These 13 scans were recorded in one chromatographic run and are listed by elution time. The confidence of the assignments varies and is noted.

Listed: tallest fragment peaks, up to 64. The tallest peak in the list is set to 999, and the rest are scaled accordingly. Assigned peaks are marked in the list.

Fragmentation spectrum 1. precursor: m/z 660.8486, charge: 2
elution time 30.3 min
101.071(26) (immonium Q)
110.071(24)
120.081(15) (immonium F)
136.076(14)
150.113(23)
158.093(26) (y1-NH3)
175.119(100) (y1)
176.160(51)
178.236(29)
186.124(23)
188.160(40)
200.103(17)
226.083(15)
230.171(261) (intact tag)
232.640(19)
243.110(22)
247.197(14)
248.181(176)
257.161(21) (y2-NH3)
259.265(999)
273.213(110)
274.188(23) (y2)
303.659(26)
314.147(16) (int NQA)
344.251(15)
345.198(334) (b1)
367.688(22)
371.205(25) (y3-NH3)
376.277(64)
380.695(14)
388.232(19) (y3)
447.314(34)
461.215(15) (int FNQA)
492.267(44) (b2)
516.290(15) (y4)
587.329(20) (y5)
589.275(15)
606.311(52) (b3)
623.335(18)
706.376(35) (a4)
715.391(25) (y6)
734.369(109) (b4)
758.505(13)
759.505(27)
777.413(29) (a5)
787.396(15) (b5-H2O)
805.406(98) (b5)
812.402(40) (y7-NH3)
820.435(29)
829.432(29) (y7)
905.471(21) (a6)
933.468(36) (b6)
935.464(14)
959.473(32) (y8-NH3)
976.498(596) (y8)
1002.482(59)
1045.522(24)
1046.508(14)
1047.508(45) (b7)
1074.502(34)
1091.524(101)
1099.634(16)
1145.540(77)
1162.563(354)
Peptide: [+229.1629]-N[+0.9840]FNQAQNVR (prob. 99%)
Mass error: +3.1 ppm | Bonds covered: 8 of 8

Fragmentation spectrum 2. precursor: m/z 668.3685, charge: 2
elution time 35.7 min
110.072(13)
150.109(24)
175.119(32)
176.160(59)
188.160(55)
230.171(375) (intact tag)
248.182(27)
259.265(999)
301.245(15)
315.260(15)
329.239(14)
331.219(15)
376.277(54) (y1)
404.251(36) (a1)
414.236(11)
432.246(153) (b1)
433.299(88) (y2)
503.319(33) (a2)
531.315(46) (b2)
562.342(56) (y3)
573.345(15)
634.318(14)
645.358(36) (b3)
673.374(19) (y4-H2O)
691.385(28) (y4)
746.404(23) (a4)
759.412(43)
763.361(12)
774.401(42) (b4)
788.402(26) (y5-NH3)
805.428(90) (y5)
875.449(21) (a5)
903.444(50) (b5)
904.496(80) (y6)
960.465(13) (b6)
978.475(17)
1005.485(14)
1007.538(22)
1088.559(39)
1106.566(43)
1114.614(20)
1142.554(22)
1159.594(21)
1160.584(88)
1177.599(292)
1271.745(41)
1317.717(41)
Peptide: [+229.1629]-W[+15.9949]VNEEGK[+229.1629] (prob. 90%)
Mass error: -0.9 ppm | Bonds covered: 6 of 6

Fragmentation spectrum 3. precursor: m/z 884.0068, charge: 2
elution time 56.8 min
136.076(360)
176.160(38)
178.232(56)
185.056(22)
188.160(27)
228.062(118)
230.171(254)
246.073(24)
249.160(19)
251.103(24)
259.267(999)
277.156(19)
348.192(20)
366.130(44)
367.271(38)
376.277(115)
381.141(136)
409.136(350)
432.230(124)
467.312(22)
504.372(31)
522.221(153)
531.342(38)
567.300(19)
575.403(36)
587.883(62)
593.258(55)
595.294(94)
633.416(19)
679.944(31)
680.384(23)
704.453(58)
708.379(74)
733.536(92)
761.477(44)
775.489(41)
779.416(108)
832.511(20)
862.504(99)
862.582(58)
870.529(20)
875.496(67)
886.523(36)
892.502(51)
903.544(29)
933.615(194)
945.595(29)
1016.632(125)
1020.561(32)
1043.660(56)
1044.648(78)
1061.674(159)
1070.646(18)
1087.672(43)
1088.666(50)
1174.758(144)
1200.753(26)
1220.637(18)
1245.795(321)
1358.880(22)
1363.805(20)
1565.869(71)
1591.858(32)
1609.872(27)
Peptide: no confident match

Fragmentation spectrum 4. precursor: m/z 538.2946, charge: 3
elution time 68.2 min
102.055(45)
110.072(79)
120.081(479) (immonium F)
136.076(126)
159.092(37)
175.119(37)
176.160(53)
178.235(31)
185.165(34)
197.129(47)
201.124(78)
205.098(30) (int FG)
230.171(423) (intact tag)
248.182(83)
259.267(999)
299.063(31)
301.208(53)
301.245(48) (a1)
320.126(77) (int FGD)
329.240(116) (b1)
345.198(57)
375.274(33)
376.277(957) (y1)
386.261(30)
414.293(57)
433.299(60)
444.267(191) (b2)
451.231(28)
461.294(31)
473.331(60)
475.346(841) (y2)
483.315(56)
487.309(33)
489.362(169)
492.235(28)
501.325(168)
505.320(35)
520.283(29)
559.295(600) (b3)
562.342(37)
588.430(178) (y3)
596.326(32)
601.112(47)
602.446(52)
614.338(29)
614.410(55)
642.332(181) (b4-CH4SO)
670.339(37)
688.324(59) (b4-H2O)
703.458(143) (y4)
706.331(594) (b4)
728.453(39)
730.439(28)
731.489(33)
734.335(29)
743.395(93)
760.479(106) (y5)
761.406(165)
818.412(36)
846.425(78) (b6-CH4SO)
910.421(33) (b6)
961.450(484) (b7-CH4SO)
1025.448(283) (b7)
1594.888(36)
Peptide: [+229.1629]-VN[+0.9840]DM[+15.9949]FGDIVK[+229.1629] (prob. 99%)
Mass error: +2.2 ppm | Bonds covered: 9 of 9

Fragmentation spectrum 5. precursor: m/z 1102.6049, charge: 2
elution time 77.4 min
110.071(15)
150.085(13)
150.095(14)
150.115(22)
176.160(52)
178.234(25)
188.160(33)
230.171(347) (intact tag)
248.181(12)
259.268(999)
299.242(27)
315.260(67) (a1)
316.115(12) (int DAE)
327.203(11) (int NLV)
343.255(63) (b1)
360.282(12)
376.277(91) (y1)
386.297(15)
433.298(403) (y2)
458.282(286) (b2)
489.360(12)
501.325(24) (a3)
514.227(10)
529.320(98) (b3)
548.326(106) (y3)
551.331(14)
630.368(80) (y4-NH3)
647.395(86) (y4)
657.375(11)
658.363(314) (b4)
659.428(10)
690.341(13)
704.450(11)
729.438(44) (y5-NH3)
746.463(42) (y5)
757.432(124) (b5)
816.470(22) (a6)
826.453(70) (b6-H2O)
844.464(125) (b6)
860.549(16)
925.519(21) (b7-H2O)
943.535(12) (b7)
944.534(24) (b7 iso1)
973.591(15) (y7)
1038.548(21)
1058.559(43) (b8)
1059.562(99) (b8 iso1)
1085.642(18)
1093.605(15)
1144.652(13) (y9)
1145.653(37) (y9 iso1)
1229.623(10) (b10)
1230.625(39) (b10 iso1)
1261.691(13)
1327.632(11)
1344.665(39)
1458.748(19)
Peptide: [+229.1629]-LDAEVSVDGNNLVVN[+0.9840]GK[+229.1629] as its M+2 isotope (prob. 90%)
Bonds covered: 14 of 16

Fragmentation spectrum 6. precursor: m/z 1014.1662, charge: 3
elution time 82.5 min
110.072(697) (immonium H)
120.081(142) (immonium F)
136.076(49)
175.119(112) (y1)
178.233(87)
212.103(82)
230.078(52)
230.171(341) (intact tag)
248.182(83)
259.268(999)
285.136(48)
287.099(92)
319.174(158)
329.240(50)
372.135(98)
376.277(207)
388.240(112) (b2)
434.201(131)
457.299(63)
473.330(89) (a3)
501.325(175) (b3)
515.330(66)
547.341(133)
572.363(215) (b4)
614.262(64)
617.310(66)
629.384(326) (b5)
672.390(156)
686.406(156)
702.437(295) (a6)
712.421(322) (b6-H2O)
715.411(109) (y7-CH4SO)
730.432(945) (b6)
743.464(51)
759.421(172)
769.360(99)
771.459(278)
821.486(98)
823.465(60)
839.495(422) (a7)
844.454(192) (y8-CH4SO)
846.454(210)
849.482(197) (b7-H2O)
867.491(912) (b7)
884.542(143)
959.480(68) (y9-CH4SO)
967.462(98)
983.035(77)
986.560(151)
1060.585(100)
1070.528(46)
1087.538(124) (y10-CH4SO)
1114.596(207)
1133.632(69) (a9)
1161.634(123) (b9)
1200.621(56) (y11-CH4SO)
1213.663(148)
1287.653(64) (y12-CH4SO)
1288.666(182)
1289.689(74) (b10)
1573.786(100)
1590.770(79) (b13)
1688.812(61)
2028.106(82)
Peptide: [+229.1629]-GTIAGTHFFQN[+0.9840]GEVSIQDESSM[+15.9949]LVAR (prob. 85%); alternatively other (prob. 15%)
Mass error: -1.4 ppm | Bonds covered: 10 of 25

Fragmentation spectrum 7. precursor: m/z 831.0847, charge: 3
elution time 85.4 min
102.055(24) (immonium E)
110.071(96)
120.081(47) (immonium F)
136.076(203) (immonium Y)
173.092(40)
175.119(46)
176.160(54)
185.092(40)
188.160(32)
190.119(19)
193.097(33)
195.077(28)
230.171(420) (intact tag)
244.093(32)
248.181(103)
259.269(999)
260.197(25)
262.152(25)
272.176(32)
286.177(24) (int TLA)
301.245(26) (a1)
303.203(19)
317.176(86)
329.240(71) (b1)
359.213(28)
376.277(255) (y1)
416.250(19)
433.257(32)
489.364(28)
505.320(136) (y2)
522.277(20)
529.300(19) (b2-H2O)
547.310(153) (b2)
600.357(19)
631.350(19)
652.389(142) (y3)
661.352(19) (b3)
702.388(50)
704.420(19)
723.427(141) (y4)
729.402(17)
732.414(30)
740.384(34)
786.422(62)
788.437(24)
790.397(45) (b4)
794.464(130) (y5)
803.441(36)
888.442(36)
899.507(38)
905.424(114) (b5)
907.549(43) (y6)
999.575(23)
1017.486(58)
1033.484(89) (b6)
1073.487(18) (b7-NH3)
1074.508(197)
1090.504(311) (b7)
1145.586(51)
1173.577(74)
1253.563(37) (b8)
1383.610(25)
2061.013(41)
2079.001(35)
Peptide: [+229.1629]-VW[+31.9898]NEDQGYETTLAAFEK[+229.1629] (prob. 90%)
Mass error: +0.1 ppm | Bonds covered: 14 of 16

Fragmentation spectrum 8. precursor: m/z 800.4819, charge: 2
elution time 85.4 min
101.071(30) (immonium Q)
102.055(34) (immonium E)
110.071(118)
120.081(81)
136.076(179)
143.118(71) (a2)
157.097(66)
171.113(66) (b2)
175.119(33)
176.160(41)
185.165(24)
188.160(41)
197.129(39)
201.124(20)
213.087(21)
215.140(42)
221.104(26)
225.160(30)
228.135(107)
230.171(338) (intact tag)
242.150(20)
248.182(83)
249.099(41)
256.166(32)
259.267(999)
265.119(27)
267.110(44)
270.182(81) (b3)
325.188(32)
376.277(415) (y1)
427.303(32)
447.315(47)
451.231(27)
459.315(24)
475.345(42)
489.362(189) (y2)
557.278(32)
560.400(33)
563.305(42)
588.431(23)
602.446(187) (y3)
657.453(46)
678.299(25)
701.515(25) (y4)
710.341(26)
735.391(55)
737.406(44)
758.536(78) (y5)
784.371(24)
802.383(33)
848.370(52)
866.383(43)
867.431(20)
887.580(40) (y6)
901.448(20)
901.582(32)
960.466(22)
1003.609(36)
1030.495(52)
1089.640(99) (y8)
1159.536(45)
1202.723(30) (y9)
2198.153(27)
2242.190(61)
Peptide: GLVQISDEGVLLK[+229.1629] (prob. 99%)
Mass error: +2.9 ppm | Bonds covered: 10 of 12

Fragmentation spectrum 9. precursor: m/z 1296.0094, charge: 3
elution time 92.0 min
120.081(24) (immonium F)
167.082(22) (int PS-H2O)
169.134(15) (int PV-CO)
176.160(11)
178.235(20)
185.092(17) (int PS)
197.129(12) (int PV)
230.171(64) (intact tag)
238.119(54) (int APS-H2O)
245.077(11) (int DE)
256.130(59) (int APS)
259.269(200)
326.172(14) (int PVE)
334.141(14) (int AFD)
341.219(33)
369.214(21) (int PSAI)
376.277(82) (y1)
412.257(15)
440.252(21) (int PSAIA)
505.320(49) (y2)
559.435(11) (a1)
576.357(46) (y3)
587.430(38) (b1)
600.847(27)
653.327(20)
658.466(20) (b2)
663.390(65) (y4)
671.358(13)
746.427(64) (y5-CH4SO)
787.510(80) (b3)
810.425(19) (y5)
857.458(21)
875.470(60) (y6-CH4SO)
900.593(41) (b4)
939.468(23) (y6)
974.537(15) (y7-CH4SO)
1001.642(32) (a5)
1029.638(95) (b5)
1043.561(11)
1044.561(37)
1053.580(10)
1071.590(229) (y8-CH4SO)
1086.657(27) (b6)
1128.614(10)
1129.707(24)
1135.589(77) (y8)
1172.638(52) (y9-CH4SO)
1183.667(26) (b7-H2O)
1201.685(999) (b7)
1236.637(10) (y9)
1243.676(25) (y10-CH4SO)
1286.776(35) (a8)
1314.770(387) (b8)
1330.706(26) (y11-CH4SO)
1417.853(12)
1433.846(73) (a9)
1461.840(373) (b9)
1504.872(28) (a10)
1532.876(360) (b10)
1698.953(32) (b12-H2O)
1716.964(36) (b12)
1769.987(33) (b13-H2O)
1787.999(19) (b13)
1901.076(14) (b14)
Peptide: [+229.1629]-K[+229.1629]AELEGDIFAPSAIAFDEQSATPVEM[+15.9949]SAEK[+229.1629] as its M+1 isotope (prob. 98%)
Bonds covered: 21 of 29

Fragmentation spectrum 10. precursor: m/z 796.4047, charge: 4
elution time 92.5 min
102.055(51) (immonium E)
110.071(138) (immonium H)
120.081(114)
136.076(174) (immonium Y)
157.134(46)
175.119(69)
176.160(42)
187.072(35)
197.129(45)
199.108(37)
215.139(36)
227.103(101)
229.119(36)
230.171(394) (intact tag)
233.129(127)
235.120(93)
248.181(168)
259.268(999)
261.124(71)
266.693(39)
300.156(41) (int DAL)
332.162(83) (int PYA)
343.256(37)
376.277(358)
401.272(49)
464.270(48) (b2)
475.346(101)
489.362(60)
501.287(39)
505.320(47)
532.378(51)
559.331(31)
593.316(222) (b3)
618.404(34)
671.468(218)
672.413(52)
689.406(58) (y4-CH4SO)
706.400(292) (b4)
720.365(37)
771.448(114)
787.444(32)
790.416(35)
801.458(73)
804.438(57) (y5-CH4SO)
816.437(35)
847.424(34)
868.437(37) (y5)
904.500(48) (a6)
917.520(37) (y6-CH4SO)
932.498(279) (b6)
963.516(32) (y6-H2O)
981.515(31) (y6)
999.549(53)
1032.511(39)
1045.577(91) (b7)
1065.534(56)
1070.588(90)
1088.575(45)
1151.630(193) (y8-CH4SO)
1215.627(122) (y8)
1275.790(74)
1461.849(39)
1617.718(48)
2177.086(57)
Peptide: [+229.1629]-AYELPELPYAYDALEPHIDK[+229.1629]ETM[+15.9949] (prob. 90%)
Mass error: -1.2 ppm | Bonds covered: 8 of 22 | Termini: one end was not made by the enzyme

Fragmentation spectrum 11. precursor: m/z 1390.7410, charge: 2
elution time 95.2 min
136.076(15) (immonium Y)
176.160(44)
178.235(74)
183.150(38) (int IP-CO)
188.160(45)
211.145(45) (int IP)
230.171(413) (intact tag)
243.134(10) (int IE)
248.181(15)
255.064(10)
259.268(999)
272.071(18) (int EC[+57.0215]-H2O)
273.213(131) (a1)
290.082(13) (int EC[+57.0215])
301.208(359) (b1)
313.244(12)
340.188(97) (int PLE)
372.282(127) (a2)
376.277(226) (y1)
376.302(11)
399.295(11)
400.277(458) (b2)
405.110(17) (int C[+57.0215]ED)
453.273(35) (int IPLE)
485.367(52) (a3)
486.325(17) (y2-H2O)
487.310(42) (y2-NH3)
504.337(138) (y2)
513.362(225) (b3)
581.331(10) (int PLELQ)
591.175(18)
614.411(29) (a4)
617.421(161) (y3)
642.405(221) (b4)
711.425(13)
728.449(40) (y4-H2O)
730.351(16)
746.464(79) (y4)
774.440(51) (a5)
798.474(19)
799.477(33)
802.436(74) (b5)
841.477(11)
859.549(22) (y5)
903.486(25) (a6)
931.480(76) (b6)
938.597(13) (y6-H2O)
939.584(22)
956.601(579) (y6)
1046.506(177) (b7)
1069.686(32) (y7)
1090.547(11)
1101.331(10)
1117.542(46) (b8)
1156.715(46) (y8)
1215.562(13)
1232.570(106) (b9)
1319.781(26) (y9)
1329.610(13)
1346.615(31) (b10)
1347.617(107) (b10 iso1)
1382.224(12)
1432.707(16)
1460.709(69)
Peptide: [+229.1629]-AVIEC[+57.0215]EDADNLYSIPLELQK[+229.1629] as its M+2 isotope (prob. 99%)
Bonds covered: 19 of 19

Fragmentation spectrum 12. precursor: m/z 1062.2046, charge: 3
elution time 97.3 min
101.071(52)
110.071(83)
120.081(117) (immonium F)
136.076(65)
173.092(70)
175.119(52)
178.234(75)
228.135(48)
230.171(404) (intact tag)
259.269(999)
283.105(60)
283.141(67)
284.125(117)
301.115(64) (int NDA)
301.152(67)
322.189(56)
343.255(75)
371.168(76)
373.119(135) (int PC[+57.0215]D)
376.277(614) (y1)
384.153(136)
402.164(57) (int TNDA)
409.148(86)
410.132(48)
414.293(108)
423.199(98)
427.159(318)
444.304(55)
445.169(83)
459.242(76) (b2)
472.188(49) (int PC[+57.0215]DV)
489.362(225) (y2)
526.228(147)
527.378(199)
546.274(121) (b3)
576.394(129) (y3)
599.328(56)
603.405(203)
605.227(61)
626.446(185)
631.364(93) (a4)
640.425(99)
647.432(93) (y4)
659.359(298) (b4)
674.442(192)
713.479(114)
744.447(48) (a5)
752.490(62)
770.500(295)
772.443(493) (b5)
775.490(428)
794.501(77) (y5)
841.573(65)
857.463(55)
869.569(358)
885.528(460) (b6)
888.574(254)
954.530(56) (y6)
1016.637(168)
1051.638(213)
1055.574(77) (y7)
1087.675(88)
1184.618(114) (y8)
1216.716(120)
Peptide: [+229.1629]-NDSIILPC[+57.0215]DVTNDAEIETC[+57.0215]FASIK[+229.1629] as its M+1 isotope (prob. 95%)
Bonds covered: 13 of 23

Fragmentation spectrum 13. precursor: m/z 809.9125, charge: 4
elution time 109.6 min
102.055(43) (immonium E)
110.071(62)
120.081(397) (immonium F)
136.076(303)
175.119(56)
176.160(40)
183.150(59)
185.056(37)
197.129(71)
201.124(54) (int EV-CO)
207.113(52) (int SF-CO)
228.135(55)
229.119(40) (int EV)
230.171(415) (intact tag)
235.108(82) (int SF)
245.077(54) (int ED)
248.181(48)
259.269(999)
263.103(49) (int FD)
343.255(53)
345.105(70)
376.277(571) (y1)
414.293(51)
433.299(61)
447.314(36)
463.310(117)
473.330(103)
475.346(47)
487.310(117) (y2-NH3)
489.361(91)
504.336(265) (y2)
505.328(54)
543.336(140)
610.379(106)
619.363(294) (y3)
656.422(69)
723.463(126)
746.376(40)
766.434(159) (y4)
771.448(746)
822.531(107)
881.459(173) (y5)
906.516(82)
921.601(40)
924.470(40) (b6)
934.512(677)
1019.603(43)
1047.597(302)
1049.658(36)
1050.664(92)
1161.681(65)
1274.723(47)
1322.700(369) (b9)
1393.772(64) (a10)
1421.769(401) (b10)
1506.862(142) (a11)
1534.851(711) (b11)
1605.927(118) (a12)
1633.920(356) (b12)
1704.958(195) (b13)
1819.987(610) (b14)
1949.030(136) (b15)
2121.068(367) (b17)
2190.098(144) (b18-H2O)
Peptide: [+229.1629]-FGVFEDRLEVIVADEGDSFDFDQK[+229.1629] as its M+1 isotope (prob. 99%)
Bonds covered: 14 of 23

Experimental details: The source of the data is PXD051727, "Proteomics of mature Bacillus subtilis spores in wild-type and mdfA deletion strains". Species: Bacillus subtilis PY79. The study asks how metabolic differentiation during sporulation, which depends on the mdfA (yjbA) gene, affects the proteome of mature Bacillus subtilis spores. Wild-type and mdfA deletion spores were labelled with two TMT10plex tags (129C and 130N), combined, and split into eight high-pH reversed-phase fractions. Recorded for this sample: strain: PY79; material: mature spores; extract: high pH reversed-phase peptide fraction; fraction: 3. Enzymatic digestion was performed using trypsin. Run on Orbitrap Fusion.